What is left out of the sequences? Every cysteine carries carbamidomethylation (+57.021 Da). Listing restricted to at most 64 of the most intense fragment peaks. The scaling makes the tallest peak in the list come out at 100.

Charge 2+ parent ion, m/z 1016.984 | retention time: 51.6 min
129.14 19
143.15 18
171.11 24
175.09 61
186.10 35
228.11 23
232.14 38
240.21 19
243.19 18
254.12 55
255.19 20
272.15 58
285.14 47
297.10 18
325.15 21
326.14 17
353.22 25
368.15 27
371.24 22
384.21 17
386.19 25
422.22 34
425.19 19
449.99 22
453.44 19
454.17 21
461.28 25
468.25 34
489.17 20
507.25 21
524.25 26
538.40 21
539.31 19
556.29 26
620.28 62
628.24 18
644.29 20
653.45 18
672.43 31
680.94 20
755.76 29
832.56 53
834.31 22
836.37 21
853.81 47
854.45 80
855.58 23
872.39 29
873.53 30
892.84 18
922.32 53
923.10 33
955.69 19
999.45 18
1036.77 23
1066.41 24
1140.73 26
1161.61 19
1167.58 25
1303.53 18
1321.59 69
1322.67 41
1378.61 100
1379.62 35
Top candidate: GITVNAVGPGTTETDMNAER
Confidence: almost certain, 99%
PTMs: none
Formula: C82H137N25O33S
Explained intensity: 40%
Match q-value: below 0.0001
Taxon: Mycolicibacterium smegmatis
Fragment ions: 143.15 [a2], 171.11 [b2], 175.09 [y1], 254.12 [b3-H2O], 272.15 [b3], 353.22 [b4-H2O], 371.24 [b4], 468.25 [b5-NH3], 489.17 [y4], 538.40 [b6-H2O], 556.29 [b6], 620.28 [y5], 680.94 [y13-H2O++], 836.37 [y7], 1066.41 [y9], 1167.58 [y10], 1303.53 [y12-H2O], 1321.59 [y12], 1322.67 [y12 M+1], 1378.61 [y13], 1379.62 [y13 M+1]

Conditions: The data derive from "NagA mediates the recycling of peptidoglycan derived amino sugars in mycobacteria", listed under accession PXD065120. Material from Mycolicibacterium smegmatis was analysed. Conditions of this sample: material: whole cells; medium: Middlebrook 7H9; time: mid-exponential phase (OD600 0.8); genotype: wild type. Proteolysis was carried out with trypsin. MS instrument: Orbitrap Fusion. Fragment masses are of low resolution, good to about 0.5 m/z.